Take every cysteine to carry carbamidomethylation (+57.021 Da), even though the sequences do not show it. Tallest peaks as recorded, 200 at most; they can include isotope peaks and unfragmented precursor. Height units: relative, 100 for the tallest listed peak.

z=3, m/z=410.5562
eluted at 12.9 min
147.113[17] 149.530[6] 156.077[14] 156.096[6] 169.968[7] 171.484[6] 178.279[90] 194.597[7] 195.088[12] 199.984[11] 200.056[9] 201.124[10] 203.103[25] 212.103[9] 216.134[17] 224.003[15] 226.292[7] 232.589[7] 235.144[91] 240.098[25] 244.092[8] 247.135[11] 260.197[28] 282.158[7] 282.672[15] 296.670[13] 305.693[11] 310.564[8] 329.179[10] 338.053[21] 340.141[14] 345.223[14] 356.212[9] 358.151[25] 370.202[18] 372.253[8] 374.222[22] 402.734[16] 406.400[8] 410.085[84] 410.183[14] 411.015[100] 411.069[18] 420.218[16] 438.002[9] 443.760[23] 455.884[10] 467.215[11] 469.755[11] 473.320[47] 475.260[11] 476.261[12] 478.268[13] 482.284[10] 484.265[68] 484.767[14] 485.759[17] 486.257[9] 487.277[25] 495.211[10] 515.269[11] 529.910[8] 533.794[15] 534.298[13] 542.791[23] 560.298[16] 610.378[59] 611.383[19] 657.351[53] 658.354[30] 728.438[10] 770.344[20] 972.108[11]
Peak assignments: 147.113 = y1+ +K; 473.320 = y4+ +GIR; 610.378 = y5+ +H; 305.693 = y5++; 374.222 = y6++ +H; 402.734 = y7++ +G; 484.265 = y8++ +Y; 533.794 = y9++ +V; 235.144 = a2+; 358.151 = int YGH; 495.211 = int YGHH; 484.767 = y8++ isotope; 534.298 = y9++ isotope; 611.383 = y5+ isotope
Proposed peptide: YVYGHHGIRK
Certainty: 99%
Alternative assignments: none
Chemical formula: C57H84N18O13
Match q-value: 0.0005
Protein match: Solute carrier family 25 member 16 (SLC25A16, P16260)
Species: Homo sapiens
Precursor neutral mass: 1228.647 Da

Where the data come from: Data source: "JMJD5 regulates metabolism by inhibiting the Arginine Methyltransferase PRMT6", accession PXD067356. Species listed for the study: Homo sapiens and Mus musculus. Recorded for this sample: genotype: JMJD5 wild type. The proteins had been digested by trypsin. Recorded with HCD fragmentation (instrument: Orbitrap Fusion Lumos).